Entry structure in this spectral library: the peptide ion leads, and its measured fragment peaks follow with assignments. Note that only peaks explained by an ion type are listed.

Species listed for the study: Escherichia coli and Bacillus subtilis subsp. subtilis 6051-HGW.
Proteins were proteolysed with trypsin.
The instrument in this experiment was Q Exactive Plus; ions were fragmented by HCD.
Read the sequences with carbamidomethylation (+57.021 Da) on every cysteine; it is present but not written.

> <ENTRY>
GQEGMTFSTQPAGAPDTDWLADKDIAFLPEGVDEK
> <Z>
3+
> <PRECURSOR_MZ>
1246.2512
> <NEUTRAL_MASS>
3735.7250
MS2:
258.146 41 y2-H2O
276.156 91 y2
297.157 62 int. QPA
315.130 50 b3
391.183 77 y3
498.222 100 int. PEGVD
503.195 52 b5
547.272 136 y5
586.231 26 b6-H2O
604.244 62 b6
730.891 24 y13^2
733.295 84 b7-H2O
751.315 60 b7
755.359 61 y7-H2O
773.368 735 y7
838.349 24 b8
886.458 191 y8
921.383 54 b9-H2O
1033.534 99 y9
1049.438 89 b10-H2O
1067.447 114 b10
1081.540 50 y19^2
1104.554 152 y10
1187.584 178 y21^2
1188.079 322 y21^2 M+1
1217.658 85 y11
1251.605 93 y23^2
1327.146 89 y25-NH3^2
1332.678 76 y12
1335.659 510 y25^2
1336.152 1000 y25^2 M+1
1363.601 25 b14
1391.170 100 y26-NH3^2
1460.746 57 y13
1493.743 81 y28^2
1575.787 41 y14
1576.799 49 y14 M+1
1617.799 32 y30^2
1646.840 45 y15
1945.991 82 y17
2374.112 67 y21
Confidence: almost certain, 99%

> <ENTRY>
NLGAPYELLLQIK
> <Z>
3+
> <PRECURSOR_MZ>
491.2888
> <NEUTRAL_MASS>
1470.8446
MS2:
102.055 410 Imm-E
129.102 164 y1-H2O
136.076 721 Imm-Y
147.113 108 y1
199.181 162 int. LL-CO
200.139 674 a2
227.176 92 int. LL
228.135 348 b2
242.150 333 int. LQ
260.197 208 y2
285.156 167 b3
355.233 327 int. LLQ
356.192 172 b4
371.230 107 y3-NH3
388.253 160 y3
390.166 503 int. PYE
453.245 109 b5
501.340 1000 y4
614.424 892 y5
727.510 595 y6
745.345 134 b7
856.548 340 y7
Confidence: almost certain, 99%